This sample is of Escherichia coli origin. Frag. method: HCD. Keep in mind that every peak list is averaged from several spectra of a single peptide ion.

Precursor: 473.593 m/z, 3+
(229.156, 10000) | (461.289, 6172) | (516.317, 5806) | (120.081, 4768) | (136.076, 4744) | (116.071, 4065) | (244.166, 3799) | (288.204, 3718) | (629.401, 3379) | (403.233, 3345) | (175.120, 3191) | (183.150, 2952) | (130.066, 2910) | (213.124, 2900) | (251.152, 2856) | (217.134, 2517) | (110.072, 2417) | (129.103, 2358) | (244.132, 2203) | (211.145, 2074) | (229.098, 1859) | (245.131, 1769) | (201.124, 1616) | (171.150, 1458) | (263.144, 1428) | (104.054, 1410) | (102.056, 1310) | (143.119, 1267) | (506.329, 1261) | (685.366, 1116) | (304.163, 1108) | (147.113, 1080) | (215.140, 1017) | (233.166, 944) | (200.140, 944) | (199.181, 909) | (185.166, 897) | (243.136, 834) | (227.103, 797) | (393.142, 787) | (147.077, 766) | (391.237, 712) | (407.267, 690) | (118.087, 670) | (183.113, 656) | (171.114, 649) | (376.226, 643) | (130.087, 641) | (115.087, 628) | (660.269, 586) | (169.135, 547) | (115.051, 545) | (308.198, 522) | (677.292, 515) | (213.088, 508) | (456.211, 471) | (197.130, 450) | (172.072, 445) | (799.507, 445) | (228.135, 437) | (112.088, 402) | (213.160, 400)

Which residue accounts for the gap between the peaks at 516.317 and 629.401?
Subtraction gives 113.084, which matches the residue mass of leucine or isoleucine (L/I) (113.084).

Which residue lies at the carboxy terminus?
Arginine, symbol R.

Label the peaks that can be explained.
102.056 [Imm-E] | 112.088 [Imm-R-NH3] | 115.051 [b2] | 136.076 [Imm-Y] | 175.120 [y1] | 304.163 [y2] | 393.142 [b4] | 403.233 [y3] | 516.317 [y4] | 629.401 [y5] | 660.269 [b7-NH3] | 677.292 [b7] | 799.507 [y7]

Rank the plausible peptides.
GGYDINGLILVER
Confidence: 0.99

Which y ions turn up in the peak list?
y1, y2, y3, y4, y5 and y7.

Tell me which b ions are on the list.
b2, b4 and b7.

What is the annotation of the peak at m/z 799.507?
The signal at m/z 799.507 corresponds to y7, namely the last 7 residues (GLILVER), charge 1+.